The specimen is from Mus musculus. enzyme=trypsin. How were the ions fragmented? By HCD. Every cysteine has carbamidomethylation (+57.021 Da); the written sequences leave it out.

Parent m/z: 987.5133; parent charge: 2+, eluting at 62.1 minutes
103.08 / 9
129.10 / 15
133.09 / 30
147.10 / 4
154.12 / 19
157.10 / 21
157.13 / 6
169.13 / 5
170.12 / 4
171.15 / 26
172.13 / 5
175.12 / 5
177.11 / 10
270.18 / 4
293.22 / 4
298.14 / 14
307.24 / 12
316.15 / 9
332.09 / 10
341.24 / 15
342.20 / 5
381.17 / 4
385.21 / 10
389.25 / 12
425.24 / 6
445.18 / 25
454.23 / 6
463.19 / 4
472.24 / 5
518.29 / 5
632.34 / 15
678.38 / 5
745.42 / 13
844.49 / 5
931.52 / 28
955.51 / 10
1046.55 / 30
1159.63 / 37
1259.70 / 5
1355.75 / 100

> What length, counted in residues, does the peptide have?
Residues: 17.

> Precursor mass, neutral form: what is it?
First m/z − 1.00728, then × 2: 1973.012 Da.

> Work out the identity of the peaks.
175.12 = y1 +R, 389.25 = y3 +TL, 518.29 = y4 +E, 632.34 = y5 +N, 745.42 = y6 +L, 844.49 = y7 +V, 931.52 = y8 +S, 1046.55 = y9 +D, 1159.63 = y10 +L, 1355.75 = y12 +PV, 678.38 = y12++, 157.10 = b1 +(carb)-I, 270.18 = b2 +L, 385.21 = b3 +D, 472.24 = b4 +S, 454.23 = b4-H2O, 129.10 = a1, 955.51 = precursor-CH4SO++, 298.14 = int(LDS-H2O), 316.15 = int(LDS), 425.24 = int(PVLD), 463.19 = int(LDSM(ox))

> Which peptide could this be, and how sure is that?
(carb)-ILDSM(ox)PVLDSVLNETLR (0.90)

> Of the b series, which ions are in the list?
b1, b2, b3 and b4.

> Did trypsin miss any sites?
There are none.

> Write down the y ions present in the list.
y1, y3, y4, y5, y6, y7, y8, y9, y10 and y12.

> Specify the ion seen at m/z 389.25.
m/z 389.25 is y3: the last 3 residues (TLR), charge 1+.